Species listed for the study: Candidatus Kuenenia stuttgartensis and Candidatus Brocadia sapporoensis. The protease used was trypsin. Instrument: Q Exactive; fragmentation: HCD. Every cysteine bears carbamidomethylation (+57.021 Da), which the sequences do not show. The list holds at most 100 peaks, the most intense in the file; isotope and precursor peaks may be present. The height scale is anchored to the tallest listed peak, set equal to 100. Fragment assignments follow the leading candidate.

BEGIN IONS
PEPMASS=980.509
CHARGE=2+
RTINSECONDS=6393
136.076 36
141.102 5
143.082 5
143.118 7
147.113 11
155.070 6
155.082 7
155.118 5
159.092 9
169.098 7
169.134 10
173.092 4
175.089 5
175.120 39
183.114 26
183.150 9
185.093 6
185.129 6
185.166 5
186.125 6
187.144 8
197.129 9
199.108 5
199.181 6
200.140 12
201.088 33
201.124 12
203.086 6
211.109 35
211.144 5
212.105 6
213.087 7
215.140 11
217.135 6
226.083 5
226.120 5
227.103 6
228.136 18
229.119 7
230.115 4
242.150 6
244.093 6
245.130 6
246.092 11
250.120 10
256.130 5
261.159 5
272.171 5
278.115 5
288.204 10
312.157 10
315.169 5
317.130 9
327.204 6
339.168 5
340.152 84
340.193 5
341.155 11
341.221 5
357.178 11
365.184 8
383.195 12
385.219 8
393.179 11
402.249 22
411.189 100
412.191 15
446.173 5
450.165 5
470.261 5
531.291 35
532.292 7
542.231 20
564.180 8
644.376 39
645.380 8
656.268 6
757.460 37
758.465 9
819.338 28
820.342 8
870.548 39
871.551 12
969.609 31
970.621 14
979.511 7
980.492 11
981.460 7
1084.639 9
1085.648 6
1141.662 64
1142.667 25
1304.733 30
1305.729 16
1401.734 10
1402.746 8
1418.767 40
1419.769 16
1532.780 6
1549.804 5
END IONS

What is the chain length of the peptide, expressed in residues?
A total of 17 residues.

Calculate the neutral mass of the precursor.
The calculation (m/z − 1.00728) × 2 returns 1959.003 Da.

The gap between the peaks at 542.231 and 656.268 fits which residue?
With a residue mass of 114.043, asparagine (N) matches the gap of 114.037.

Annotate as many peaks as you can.
136.08 (immonium Y) | 173.09 (int EA-CO) | 175.09 (int AM-CO) | 175.12 (y1) | 183.11 (a2) | 200.14 (int NL-CO) | 201.09 (int EA) | 201.12 (int VE-CO) | 203.09 (int AM) | 211.11 (b2) | 226.08 (int EN-H2O) | 228.14 (int NL) | 229.12 (int VE) | 244.09 (int EN) | 246.09 (int MN) | 250.12 (int NY-CO) | 278.12 (int NY) | 288.20 (y2) | 312.16 (a3) | 317.13 (int AMN) | 339.17 (int LEN-H2O) | 340.15 (b3) | 341.16 (b3 M+1) | 357.18 (int LEN) | 383.20 (a4) | 385.22 (y3-NH3) | 393.18 (b4-H2O) | 402.25 (y3) | 411.19 (b4) | 412.19 (b4 M+1) | 446.17 (int EAMN) | 450.17 (int NYGD) | 470.26 (int LLEN) | 531.29 (y4) | 532.29 (y4 M+1) | 542.23 (b5) | 644.38 (y5) | 645.38 (y5 M+1) | 656.27 (b6) | 757.46 (y6) | 758.47 (y6 M+1) | 819.34 (b7) | 820.34 (b7 M+1) | 870.55 (y7) | 871.55 (y7 M+1) | 969.61 (y8) | 970.62 (y8 M+1) | 1084.64 (y9) | 1085.65 (y9 M+1) | 1141.66 (y10) | 1142.67 (y10 M+1) | 1304.73 (y11) | 1305.73 (y11 M+1) | 1401.73 (y12-NH3) | 1402.75 (y12-NH3 M+1) | 1418.77 (y12) | 1419.77 (y12 M+1) | 1532.78 (y13-NH3) | 1549.80 (y13)

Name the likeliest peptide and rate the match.
(pyro)-QVEAMNYGDVLLLENLR
Match probability: 0.90

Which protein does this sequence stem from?
Phosphoglycerate kinase (Pgk, Q1PZ80, Kuenenia stuttgartiensis), residues 104 to 120.

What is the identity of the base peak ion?
Ion: b4. m/z: 411.189. Corresponds to the first 4 residues (QVEA), charge 1+.

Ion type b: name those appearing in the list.
b2, b3, b4, b5, b6 and b7.

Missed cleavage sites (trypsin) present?
None present.